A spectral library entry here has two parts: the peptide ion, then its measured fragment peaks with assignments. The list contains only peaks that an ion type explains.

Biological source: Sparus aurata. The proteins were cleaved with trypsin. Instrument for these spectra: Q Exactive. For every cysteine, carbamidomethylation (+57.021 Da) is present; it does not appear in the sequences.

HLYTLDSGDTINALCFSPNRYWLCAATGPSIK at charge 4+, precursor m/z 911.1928
1401.657 18.3 "b13+", 1383.666 17.6 "b13-H2O+", 1330.617 25.0 "b12+", 1216.582 31.1 "b11+", 1103.499 52.9 "b10+"
1085.489 41.2 "b10-H2O+", 1065.511 100.0 "y18++ M+2", 1065.006 57.1 "y18++ M+1", 1064.508 38.1 "y18++", 1017.541 22.2 "y10+"
1002.450 49.0 "b9+", 984.993 53.1 "y17++ M+1", 984.485 24.0 "y17++", 904.457 62.6 "y9+", 887.416 15.2 "b8+"
867.439 46.1 "y15++", 744.425 30.6 "y8+", 743.371 23.7 "b6+", 701.335 50.5 "b13++", 673.387 31.9 "y7+"
628.346 26.2 "b5+", 602.348 60.9 "y6+", 599.791 15.8 "b11-H2O++", 552.252 28.3 "b10++", 543.245 16.6 "b10-H2O++"
501.302 51.0 "y5+", 452.731 18.2 "y9++", 444.281 46.7 "y4+", 396.203 23.1 "b3-H2O+", 299.171 15.0 "internal-INA"
251.149 41.7 "b2+"
Conf.: 99%